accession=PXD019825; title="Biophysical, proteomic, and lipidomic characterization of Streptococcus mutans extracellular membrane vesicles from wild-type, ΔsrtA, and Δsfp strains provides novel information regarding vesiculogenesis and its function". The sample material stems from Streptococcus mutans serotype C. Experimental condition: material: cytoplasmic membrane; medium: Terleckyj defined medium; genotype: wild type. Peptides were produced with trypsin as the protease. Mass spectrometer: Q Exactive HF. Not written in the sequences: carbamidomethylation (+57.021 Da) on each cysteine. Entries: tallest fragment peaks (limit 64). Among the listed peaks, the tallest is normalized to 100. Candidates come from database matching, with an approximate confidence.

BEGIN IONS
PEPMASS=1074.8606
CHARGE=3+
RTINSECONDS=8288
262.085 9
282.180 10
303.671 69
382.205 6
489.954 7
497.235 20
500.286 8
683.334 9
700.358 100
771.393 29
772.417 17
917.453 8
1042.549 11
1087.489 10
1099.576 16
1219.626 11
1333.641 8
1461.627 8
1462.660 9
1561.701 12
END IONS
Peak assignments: y7 at 700.358; y8 at 771.393; y11 at 1042.549; y12 at 1099.576; b2 at 262.085; b14 at 1461.627; y7-NH3 at 683.334; int IPA at 282.180; int PGNL at 382.205; int PGNLD at 497.235; int PAIFA at 500.286
Top candidate: NM[Oxidation]PGSVIAMANMDIPAIFAYGGTIAPGNLDGK
Conf.: possible
Could also be: NMPGSVIAM[Oxidation]ANMDIPAIFAYGGTIAPGNLDGK (unlikely); NMPGSVIAMANM[Oxidation]DIPAIFAYGGTIAPGNLDGK (unlikely)
Observed mass: 3221.560 Da